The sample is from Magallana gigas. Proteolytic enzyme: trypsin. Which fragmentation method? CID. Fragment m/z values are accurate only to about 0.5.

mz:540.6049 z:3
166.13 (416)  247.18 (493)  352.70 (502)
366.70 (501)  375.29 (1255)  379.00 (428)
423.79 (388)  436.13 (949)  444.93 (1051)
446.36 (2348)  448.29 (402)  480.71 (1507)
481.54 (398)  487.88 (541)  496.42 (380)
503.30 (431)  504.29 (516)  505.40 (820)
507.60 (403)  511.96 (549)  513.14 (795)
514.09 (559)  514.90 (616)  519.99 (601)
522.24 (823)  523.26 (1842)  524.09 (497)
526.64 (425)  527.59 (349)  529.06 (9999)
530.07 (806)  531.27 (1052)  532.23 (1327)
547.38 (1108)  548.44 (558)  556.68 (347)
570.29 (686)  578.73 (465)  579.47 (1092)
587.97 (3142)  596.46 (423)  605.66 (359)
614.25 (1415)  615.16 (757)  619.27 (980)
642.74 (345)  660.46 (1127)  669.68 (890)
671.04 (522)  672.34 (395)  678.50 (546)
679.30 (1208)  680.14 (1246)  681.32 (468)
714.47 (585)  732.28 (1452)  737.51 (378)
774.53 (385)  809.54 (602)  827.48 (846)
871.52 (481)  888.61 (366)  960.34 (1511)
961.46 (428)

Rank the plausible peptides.
VM[Oxidation]EQDINNLTASIR
Estimated confidence: very high

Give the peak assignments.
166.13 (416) [none]  247.18 (493) [b2]  352.70 (502) [none]
366.70 (501) [none]  375.29 (1255) [y3]  379.00 (428) [none]
423.79 (388) [b7++]  436.13 (949) [none]  444.93 (1051) [y8++]
446.36 (2348) [y4]  448.29 (402) [none]  480.71 (1507) [b8++]
481.54 (398) [none]  487.88 (541) [none]  496.42 (380) [none]
503.30 (431) [none]  504.29 (516) [b4]  505.40 (820) [none]
507.60 (403) [none]  511.96 (549) [none]  513.14 (795) [none]
514.09 (559) [none]  514.90 (616) [none]  519.99 (601) [none]
522.24 (823) [none]  523.26 (1842) [none]  524.09 (497) [none]
526.64 (425) [none]  527.59 (349) [none]  529.06 (9999) [none]
530.07 (806) [none]  531.27 (1052) [none]  532.23 (1327) [none]
547.38 (1108) [y5]  548.44 (558) [none]  556.68 (347) [none]
570.29 (686) [none]  578.73 (465) [none]  579.47 (1092) [none]
587.97 (3142) [b10++]  596.46 (423) [none]  605.66 (359) [none]
614.25 (1415) [none]  615.16 (757) [none]  619.27 (980) [b5]
642.74 (345) [none]  660.46 (1127) [y6]  669.68 (890) [none]
671.04 (522) [none]  672.34 (395) [none]  678.50 (546) [none]
679.30 (1208) [none]  680.14 (1246) [none]  681.32 (468) [none]
714.47 (585) [none]  732.28 (1452) [b6]  737.51 (378) [none]
774.53 (385) [y7]  809.54 (602) [none]  827.48 (846) [none]
871.52 (481) [y8-NH3]  888.61 (366) [y8]  960.34 (1511) [b8]
961.46 (428) [b8 13C]